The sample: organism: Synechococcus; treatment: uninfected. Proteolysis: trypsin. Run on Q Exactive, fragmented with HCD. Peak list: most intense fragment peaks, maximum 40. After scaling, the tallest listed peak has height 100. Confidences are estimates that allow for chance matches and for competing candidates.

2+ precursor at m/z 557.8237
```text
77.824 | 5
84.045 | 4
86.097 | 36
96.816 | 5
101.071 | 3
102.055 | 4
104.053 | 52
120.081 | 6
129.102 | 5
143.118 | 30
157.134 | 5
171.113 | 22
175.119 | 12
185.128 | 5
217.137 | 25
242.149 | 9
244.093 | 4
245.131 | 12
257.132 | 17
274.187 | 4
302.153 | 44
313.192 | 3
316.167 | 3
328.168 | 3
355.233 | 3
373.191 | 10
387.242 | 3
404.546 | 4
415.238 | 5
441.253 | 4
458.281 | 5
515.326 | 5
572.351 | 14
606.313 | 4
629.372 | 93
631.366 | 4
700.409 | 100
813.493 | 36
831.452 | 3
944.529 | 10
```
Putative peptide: GIMLAGGGALVR 0.99
PTMs: none
Share of listed intensity explained: 86%
Bond coverage: 8 of 11
Measured neutral mass: 1113.633 Da
Order not fixed by the main ion series: G1-I2, G8-L10
Explained peaks:
| m/z | ion |
|---|---|
| 86.097 | immonium L/I |
| 104.053 | immonium M |
| 143.118 | a2 |
| 157.134 | int(LA-CO) |
| 171.113 | b2 |
| 175.119 | y1 |
| 185.128 | int(LA) |
| 217.137 | int(IM-CO) |
| 242.149 | int(LAG) |
| 245.131 | int(IM) |
| 274.187 | y2 |
| 302.153 | b3 |
| 316.167 | int(MLA) |
| 373.191 | int(MLAG) |
| 387.242 | a4 |
| 415.238 | b4 |
| 515.326 | y5 |
| 572.351 | y6 |
| 629.372 | y7 |
| 700.409 | y8 |
| 813.493 | y9 |
| 944.529 | y10 |